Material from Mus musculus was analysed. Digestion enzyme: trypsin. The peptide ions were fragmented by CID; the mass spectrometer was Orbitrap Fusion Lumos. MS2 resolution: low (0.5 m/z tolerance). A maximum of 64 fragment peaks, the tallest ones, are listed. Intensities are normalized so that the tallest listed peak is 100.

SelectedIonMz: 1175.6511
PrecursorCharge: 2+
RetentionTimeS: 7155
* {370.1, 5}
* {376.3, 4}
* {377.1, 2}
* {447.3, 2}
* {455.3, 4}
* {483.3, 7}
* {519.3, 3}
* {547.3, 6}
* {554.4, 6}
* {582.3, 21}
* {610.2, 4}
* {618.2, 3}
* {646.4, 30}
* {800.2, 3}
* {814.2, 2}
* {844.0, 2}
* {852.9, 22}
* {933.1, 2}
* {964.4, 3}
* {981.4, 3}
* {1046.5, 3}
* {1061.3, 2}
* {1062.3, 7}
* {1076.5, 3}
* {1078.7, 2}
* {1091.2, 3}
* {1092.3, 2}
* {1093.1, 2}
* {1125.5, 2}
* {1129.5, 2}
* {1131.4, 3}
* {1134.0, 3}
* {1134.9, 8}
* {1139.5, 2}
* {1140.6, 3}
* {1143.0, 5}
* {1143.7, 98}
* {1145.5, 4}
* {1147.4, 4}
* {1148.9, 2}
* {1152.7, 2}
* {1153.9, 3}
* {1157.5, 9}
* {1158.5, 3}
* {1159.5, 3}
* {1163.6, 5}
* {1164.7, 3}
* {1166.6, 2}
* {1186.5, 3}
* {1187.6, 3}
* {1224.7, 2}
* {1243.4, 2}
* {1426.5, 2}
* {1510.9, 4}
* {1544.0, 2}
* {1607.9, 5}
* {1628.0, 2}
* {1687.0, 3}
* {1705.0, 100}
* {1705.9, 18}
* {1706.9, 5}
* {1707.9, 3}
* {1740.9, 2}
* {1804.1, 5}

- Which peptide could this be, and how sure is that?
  {"(tmt)-M(ox)GLVPPGTQMEQLLYAK(tmt)": "very high, 99%"}

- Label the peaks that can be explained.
  1705.0 y13 | 646.4 b4 | 852.9 y13(2+) | 1705.9 y13 13C | 547.3 b3 | 1607.9 y12 | 1804.1 y14 | 1510.9 y11 | 376.3 y1 | 610.2 y3 | 1687.0 y13-H2O | 519.3 a3 | 447.3 y2 | 1224.7 y8 | 1740.9 b14 | 1628.0 b13

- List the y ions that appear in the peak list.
  y1, y2, y3, y8, y11, y12, y13 and y14.

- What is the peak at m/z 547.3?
  The ion observed at m/z 547.3 is b3. It represents the first 3 residues (MGL), charge 1+.

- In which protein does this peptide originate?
  Sideroflexin-2 (Sfxn2, Q925N2), residues 55 to 71.

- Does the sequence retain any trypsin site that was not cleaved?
  Count: 0.